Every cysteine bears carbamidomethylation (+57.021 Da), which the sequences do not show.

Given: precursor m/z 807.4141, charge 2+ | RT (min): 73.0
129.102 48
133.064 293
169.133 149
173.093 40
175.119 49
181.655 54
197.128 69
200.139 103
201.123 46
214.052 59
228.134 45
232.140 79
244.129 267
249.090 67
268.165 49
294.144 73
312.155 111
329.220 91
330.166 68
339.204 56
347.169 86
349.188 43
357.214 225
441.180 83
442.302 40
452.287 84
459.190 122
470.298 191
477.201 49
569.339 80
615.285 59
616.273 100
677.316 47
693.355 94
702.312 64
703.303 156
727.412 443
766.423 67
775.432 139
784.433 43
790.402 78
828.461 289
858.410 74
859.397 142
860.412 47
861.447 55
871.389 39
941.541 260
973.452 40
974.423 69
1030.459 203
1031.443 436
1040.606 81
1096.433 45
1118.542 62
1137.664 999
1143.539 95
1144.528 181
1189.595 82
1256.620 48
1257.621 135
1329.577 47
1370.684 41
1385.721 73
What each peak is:
175.119	y1
232.140	y2
347.169	y3
616.273	y6
703.303	y7
859.397	y9
974.423	y10
1031.443	y11
1144.528	y12
1257.621	y13
1370.684	y14
173.093	b2
244.129	b3
357.214	b4
470.298	b5
339.204	b4-H2O
452.287	b5-H2O
329.220	a4
442.302	a5
Putative IDs:
1. TAAILIGDGVSPGN(deam)DGR: fairly confident, 95%
Calculated mass: 1612.8057 Da | Precursor error: +4.9 ppm | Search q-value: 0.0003 | Measured neutral mass: 1612.814 Da | Order not shown by the fragments: T1-A2, G9-V10, P12-N14

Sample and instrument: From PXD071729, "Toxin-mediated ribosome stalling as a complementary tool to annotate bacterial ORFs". The biological source of the sample is Mycobacterium tuberculosis H37Rv. Peptides were generated by digestion with trypsin. Spectrometer: Orbitrap Eclipse.